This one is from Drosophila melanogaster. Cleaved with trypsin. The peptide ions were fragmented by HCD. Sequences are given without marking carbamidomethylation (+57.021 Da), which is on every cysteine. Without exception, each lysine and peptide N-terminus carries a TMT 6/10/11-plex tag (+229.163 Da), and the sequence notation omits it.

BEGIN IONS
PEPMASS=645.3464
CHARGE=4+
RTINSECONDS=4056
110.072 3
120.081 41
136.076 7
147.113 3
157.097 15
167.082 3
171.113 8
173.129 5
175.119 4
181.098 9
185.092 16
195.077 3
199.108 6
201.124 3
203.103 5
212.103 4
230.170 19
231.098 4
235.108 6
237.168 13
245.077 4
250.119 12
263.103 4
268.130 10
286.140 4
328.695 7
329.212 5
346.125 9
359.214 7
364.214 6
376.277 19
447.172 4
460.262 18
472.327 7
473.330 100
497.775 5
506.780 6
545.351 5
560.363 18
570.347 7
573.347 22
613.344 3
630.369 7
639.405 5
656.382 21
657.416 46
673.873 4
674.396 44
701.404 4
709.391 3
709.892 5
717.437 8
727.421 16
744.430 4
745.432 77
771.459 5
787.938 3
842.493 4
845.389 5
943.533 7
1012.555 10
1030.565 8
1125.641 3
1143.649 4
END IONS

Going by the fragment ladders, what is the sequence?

The 4+ precursor at m/z 645.3464 corresponds to a neutral mass of 2577.356 Da.

y series read C-terminus first; origin at water plus a proton (19.018):
y1 376.277: +357.259 = K(+229.16)
y2 473.330: +97.053 = P
y3 560.363: +87.033 = S
y4 657.416: +97.053 = P
y5 771.459: +114.043 = N
Taking the last y ion from MH+ leaves 1806.90 = a stretch that the mass alone does not identify

b series (read from the N-terminus; start 1.007, a proton):
b1 359.214: +358.207 = E with the terminal +229.16
b2 460.262: +101.048 = T
b3 573.347: +113.085 = L/I
b4 674.396: +101.049 = T
b5 745.432: +71.036 = A
b6 842.493: +97.061 = P
b7 943.533: +101.040 = T
b8 1030.565: +87.032 = S
b9 1143.649: +113.084 = L/I

Given the precursor mass, the b ion at 1143.649 and the y ion at 771.459 break bonds that are 664.26 apart: a stretch that the mass alone does not identify

Result: ETLTAPTSL[gap 664.26]NPSPK, incomplete where a mass is shown. L = Leu or Ile.

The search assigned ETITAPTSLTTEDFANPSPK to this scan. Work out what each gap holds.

TTEDFA accounts for the 664.26 gap (calc. 664.270).
Whole peptide: calculated 2577.358 Da, measured 2577.356.

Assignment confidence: 99%
Assigned peaks:
y1	376.277
y2	473.330
y2²⁺	237.168
y3	560.363
y4	657.416
y4²⁺	329.212
y5	771.459
b1	359.214
b2	460.262
b3	573.347
b4	674.396
b5	745.432
b6	842.493
b7	943.533
b8	1030.565
b9	1143.649
y4-H2O	639.405
b4-H2O	656.382
b5-H2O	727.421
b8-H2O	1012.555
b9-H2O	1125.641
a3	545.351
a5	717.437
internal-PS-CO	157.097
internal-PS-H2O	167.082
internal-PT-CO	171.113
internal-SL-CO	173.129
internal-PT-H2O	181.098
internal-PS	185.092
internal-PT	199.108
internal-SL	201.124
internal-TT	203.103
internal-NP	212.103
internal-TE	231.098
internal-DF-CO	235.108
internal-ED	245.077
internal-DF	263.103
internal-PTS-H2O	268.130
internal-PTS	286.140
internal-TED	346.125
internal-TTED	447.172
immonium F	120.081
cleaved tag	230.170